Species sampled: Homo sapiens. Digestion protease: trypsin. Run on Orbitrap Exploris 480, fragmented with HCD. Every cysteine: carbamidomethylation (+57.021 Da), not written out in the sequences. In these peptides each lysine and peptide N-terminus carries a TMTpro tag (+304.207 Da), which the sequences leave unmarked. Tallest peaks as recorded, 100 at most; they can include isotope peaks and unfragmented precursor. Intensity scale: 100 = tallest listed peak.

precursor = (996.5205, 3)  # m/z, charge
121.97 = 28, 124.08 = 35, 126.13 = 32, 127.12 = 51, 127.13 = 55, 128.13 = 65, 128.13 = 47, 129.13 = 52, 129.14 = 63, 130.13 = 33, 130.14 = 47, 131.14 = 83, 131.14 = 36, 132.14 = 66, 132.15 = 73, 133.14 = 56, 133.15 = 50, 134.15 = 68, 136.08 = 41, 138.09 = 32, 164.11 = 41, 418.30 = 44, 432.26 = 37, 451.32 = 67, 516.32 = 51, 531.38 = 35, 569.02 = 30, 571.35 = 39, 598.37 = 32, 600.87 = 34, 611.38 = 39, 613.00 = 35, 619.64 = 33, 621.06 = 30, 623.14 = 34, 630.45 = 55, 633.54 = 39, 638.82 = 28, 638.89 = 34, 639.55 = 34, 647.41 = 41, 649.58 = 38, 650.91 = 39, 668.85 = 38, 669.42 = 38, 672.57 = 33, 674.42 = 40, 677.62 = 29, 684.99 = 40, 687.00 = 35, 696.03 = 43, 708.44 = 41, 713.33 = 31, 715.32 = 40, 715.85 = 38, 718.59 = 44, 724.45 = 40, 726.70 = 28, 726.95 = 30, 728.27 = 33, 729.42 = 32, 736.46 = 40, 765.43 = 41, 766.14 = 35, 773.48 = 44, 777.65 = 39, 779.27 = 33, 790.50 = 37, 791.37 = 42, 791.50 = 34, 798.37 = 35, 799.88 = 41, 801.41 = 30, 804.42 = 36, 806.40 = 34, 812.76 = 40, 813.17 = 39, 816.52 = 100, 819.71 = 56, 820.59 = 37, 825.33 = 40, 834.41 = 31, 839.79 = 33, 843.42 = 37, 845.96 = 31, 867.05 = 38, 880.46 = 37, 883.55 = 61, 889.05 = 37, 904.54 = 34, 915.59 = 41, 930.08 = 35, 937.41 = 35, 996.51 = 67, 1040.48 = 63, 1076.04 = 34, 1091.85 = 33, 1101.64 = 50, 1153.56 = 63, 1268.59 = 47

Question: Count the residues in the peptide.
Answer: The peptide is 24 residues long.

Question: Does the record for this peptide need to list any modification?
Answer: None.

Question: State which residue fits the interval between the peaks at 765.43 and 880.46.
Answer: A residue mass of 115.03, that of aspartate (D), matches the observed gap of 115.03.

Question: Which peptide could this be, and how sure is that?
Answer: {"ILVEGVGEVQEYVDICDYAVGLSR": 0.99}

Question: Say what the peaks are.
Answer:
432.26 y4
765.43 y7
880.46 y8
1040.48 y9
1153.56 y10
1268.59 y11
418.30 b1
531.38 b2
630.45 b3
816.52 b5
915.59 b6
1101.64 b8
996.51 p^3
136.08 Y immonium
126.13 tag reporter
127.12 tag reporter
127.13 tag reporter
128.13 tag reporter
128.13 tag reporter
129.13 tag reporter
129.14 tag reporter
130.13 tag reporter
130.14 tag reporter
131.14 tag reporter
131.14 tag reporter
132.14 tag reporter
132.15 tag reporter
133.14 tag reporter
133.15 tag reporter
134.15 tag reporter

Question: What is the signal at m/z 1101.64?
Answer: Assignment for m/z 1101.64: b8, i.e. the first 8 residues (ILVEGVGE), charge 1+.

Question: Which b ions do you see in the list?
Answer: b1, b2, b3, b5, b6 and b8.

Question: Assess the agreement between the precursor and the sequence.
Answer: Theoretical m/z 996.5167; mass error +3.8 ppm.